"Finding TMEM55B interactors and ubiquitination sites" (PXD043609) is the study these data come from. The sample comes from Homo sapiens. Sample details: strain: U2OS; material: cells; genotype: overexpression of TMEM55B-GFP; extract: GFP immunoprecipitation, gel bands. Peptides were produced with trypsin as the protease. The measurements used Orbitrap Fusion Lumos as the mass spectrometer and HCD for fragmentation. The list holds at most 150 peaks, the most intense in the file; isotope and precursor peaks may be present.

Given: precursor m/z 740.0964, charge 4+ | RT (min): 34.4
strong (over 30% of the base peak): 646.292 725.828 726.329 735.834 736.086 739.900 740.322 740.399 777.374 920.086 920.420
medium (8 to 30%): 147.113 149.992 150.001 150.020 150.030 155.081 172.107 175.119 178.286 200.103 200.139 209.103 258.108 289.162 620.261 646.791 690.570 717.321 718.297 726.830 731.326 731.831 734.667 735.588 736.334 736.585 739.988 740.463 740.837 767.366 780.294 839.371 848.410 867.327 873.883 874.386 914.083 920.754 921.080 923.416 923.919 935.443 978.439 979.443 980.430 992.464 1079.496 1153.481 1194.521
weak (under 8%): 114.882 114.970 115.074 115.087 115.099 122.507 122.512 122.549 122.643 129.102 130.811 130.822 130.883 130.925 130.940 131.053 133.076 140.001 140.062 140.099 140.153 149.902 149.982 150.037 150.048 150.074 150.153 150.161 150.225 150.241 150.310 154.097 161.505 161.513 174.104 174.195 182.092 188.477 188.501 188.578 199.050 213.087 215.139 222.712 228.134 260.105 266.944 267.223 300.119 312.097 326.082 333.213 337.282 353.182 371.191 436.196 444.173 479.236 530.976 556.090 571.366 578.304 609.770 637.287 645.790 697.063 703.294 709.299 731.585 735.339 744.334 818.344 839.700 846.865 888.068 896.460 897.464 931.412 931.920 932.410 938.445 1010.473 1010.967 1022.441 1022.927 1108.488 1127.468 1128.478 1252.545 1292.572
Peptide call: AHAAQVTC(+57.02)VAASPHKDSVFLSC(+57.02)SEDNR
Confidence in the match: probable, 90%
Mods: carbamidomethylation on C8 and carbamidomethylation on C22 | Chemical formula: C122H193N39O43S2 | Calculated mass: 2956.3556 Da | Share of listed intensity explained: 18% | Cleavages seen: 11 of 26 | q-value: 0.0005 | Source protein: Methylosome protein WDR77 (WDR77, Q9BQA1) | Residues: 165-191 | Taxon: Homo sapiens | Neutral mass: 2956.356 Da | Stretches of unproven order: A1-H2, A3-Q5, T7-C8, A10-V18, F19-L20, S23-D25
Peak annotations:
  735.834 prec-NH3^4
  736.086 prec-NH3^4+i
  867.327 y7
  736.334 prec-NH3^4+2i
  735.588 prec-H2O^4
  620.261 y5
  992.464 b10-NH3
  839.371 b8
  289.162 y2
  175.119 y1
  736.585 prec-NH3^4+3i
  209.103 b2
  780.294 y6
  578.304 b6
  1127.468 y9
  1010.967 y18^2+i
  1010.473 y18^2
  479.236 b5
  938.445 b9
  1128.478 y9+i